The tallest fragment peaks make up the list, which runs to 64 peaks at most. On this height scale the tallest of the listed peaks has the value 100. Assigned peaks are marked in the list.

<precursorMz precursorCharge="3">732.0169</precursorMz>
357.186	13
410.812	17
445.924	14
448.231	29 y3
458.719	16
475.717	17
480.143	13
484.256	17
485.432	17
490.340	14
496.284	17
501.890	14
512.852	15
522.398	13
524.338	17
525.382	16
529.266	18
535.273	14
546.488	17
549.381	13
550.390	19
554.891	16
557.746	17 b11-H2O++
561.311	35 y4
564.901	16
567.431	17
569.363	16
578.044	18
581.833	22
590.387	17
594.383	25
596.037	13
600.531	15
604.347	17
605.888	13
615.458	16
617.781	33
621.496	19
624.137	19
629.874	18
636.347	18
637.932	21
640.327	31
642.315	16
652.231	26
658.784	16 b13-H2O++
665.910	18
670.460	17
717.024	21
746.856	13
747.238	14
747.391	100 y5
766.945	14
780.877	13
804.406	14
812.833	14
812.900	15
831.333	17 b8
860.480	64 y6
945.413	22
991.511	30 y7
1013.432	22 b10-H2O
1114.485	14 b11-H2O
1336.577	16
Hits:
1. DSM(ox)SHVGTLSTAMLWLWSR (prob. 0.90)
PTMs: oxidation on M3
Theoretical neutral mass: 2193.0347 Da
Matched intensity: 27%
Bond coverage: 6 of 18
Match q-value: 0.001
Order not shown by the fragments: D1-T8, L9-A12, W17-R19

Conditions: Proteins were cut into peptides with trypsin. For these measurements the instrument was timsTOF Pro.